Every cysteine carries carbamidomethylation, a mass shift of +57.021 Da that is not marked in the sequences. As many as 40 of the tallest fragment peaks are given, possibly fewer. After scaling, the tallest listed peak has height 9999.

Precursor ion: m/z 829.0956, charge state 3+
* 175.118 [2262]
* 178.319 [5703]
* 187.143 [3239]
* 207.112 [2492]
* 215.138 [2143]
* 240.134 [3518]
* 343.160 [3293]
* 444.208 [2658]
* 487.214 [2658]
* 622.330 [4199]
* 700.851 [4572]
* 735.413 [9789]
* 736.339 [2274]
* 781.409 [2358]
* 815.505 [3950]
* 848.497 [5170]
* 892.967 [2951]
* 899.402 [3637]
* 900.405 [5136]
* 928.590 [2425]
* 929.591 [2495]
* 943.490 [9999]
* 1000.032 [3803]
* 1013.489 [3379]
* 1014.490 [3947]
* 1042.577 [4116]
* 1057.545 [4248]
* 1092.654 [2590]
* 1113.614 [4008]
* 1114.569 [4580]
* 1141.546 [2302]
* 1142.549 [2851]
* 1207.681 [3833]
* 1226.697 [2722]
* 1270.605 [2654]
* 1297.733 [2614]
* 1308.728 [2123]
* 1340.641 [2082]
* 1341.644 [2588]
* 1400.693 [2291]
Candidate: [Carbamyl]-TLNDLTEDDKALAGHILFTAQR, fairly high
Formula: C107H173N31O37
Calculated monoisotopic mass: 2484.2609 Da
Intensity explained: 54%
Bond coverage: 13 of 21
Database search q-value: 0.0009
Observed mass: 2484.265 Da
Stretches of unproven order: T1-L2, E7-K10, G14-H15, F18-Q21
Labelled peaks: 175.118 -> y1; 622.330 -> y5; 735.413 -> y6; 848.497 -> y7; 1042.577 -> y9; 1113.614 -> y10; 1226.697 -> y11; 1297.733 -> y12; 892.967 -> y16++; 943.490 -> y17++; 1000.032 -> y18++; 1057.545 -> y19++; 1114.569 -> y20++; 487.214 -> b4; 240.134 -> b2-H2O; 187.143 -> internal LT-CO; 215.138 -> internal LT; 343.160 -> internal LND; 444.208 -> internal NDLT

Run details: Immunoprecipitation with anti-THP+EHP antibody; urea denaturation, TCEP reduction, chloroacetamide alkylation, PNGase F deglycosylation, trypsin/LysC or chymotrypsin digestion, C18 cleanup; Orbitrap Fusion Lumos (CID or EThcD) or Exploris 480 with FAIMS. Sample details: organism: Homo sapiens; method: Orbitrap Fusion Lumos, trypsin digest, EThcD. The enzyme used for digestion was trypsin. Note that fragmentation was by HCD.